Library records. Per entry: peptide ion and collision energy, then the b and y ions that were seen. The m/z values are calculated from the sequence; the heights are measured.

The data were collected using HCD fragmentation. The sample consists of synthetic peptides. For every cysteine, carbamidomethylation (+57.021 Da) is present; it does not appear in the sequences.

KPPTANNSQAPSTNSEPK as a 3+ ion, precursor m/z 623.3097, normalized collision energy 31
147.1128	5	y_1
226.1550	8	b_2
244.1656	19	y_2
362.1928	5	b_7++
373.2082	2	y_3
405.7089	15	b_8++
424.2554	2	b_4
430.2114	50	y_8++
460.2402	5	y_4
465.7300	6	y_9++
469.7382	5	b_9++
495.2926	5	b_5
505.2567	6	b_10++
574.2831	5	y_5
609.3355	7	b_6
675.3308	9	y_6
723.3784	14	b_7
762.3629	18	y_7
773.3606	2	y_15++
810.4105	16	b_8
859.4156	100	y_8
861.4081	5	b_17++
930.4527	28	y_9
938.4690	15	b_9
1009.5061	21	b_10
1058.5112	2	y_10

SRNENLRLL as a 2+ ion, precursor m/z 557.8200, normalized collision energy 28
132.1019	9	y_1
244.1404	13	b_2
245.1860	21	y_2
301.1381	4	b_5++
358.1833	7	b_3
401.2871	10	y_3
435.7307	100	b_7++
487.2259	23	b_4
492.2727	36	b_8++
514.3040	9	y_8++
514.3712	4	y_4
601.2689	15	b_5
628.4141	34	y_5
714.3529	12	b_6
757.4567	14	y_6
871.4996	48	y_7

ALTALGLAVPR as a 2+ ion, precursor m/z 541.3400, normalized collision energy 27
175.1190	1	y_1
185.1284	18	b_2
272.1717	22	y_2
286.1761	17	b_3
357.2133	23	b_4
363.2371	5	y_7++
371.2401	15	y_3
442.2773	25	y_4
449.2794	6	y_9++
470.2973	10	b_5
527.3188	6	b_6
555.3613	16	y_5
612.3828	100	y_6
640.4028	3	b_7
711.4399	4	b_8
725.4669	41	y_7
796.5040	20	y_8
810.5084	1	b_9
897.5516	29	y_9